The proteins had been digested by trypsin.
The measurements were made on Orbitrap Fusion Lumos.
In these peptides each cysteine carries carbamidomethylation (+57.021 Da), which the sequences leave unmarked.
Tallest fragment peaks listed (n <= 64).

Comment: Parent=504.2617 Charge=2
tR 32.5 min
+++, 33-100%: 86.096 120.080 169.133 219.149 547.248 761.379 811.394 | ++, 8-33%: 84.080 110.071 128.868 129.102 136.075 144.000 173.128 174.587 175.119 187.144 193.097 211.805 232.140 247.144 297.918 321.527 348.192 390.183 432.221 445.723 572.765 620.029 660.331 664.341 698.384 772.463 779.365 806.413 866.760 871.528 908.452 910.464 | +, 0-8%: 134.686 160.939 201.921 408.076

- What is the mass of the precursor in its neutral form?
  Neutral mass = 2 × (m/z − 1.00728) = 1006.509 Da.

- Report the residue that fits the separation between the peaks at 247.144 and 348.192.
  Observed difference: 101.048. Matching residue: threonine (T). Residue mass: 101.048.

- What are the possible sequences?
  VFTLDAEGR
How sure: high

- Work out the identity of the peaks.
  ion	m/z
imm L/I	86.096
imm F	120.080
y1	175.119
a2	219.149
y2	232.140
b2	247.144
b3	348.192
y4	432.221
y8-H2O(2+)	445.723
y5	547.248
y6	660.331
y7	761.379
y8	908.452